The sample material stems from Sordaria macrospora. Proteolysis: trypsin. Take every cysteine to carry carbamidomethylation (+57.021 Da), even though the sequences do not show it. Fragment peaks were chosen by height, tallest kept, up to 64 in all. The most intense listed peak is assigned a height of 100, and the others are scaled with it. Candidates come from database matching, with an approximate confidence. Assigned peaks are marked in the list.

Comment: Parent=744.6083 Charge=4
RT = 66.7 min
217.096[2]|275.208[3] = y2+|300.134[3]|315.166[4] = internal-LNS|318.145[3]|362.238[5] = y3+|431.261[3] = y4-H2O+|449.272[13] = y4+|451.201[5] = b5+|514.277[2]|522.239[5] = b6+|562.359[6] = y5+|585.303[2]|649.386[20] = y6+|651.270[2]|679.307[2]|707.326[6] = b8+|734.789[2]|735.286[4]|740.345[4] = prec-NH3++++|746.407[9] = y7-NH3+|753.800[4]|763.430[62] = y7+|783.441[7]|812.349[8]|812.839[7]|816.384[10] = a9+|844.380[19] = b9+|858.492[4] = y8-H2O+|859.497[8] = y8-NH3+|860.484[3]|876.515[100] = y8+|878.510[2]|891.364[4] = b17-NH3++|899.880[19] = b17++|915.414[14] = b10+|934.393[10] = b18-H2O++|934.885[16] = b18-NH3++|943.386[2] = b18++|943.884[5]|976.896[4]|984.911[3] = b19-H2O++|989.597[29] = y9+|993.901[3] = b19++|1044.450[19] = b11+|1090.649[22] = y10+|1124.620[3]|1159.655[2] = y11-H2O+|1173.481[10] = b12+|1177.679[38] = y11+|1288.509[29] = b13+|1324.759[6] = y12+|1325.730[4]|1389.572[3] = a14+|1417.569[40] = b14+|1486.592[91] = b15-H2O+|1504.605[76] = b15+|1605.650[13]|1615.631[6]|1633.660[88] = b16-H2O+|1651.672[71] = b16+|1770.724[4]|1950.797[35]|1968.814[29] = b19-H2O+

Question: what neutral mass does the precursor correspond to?
Subtract 1.00728 from the m/z and multiply the result by 4: 2974.404 Da.

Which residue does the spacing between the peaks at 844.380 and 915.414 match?
The interval measures 71.034 and matches alanine (A), residue mass 71.037.

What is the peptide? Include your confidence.
GAANHAANHAEEDESFFSTILNSLSSKK [99%]

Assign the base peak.
The identity of the m/z 876.515 peak is y8+: the last 8 residues (LNSLSSKK), charge 1+.